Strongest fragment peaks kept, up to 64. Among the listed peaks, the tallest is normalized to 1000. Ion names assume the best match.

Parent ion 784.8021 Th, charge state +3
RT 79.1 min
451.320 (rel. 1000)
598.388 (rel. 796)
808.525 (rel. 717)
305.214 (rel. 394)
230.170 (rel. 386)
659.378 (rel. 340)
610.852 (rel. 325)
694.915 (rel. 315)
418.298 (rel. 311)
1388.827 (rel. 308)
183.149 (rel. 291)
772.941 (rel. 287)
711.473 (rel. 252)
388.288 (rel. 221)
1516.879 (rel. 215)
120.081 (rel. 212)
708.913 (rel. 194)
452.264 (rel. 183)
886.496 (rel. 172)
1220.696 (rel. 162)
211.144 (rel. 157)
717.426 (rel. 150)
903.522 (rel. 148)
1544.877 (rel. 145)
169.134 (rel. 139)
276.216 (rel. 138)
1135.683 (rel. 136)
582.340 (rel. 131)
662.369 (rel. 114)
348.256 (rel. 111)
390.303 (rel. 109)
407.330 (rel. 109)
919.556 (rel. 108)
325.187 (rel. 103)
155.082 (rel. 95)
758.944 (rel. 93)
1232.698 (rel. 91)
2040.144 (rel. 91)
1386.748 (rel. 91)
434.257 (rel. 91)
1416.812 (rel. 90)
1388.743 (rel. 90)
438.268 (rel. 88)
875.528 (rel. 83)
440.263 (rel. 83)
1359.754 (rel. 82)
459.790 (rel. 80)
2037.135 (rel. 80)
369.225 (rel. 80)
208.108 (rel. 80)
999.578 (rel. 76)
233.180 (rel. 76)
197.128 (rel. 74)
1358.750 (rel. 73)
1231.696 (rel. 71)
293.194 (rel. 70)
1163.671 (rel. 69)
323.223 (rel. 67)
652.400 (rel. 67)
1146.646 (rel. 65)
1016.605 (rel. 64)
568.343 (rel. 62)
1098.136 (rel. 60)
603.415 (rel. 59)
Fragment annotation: 451.32 y1, 598.39 y2, 711.47 y3, 808.53 y4, 418.30 b1, 323.22 b3++, 903.52 b5, 452.26 b5++, 1016.61 b6, 1163.67 b7, 582.34 b7++, 1220.70 b8, 610.85 b8++, 659.38 b9++, 1416.81 b10, 708.91 b10++, 1544.88 b11, 772.94 b11++, 919.56 y5-NH3, 886.50 b5-NH3, 999.58 b6-NH3, 1146.65 b7-NH3, 390.30 a1, 875.53 a5, 1135.68 a7, 1388.83 a10, 1516.88 a11, 155.08 internal GP, 169.13 internal PV-CO, 183.15 internal PL-CO, 197.13 internal PV, 211.14 internal PL, 325.19 internal PVQ, 438.27 internal VQPL, 120.08 immonium F, 305.21 intact tag
Hits:
  [TMTpro]-IAREEIFGPVQPLFK[TMTpro] [very strong]
Calculated mass: 2351.3862 Da
Mass error: -0.7 ppm
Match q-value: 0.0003
Protein match: Aldehyde dehydrogenase X, mitochondrial (Aldh1b1, Q66HF8)
Protein positions: 414-428
Species: Rattus norvegicus
Neutral mass: 2351.384 Da
Order not shown by the fragments: A2-R3

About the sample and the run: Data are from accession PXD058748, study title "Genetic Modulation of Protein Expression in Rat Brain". Species: Rattus norvegicus. Sample conditions: material: whole brain. Enzyme used for proteolysis: trypsin. Run on Orbitrap Fusion, fragmented with HCD.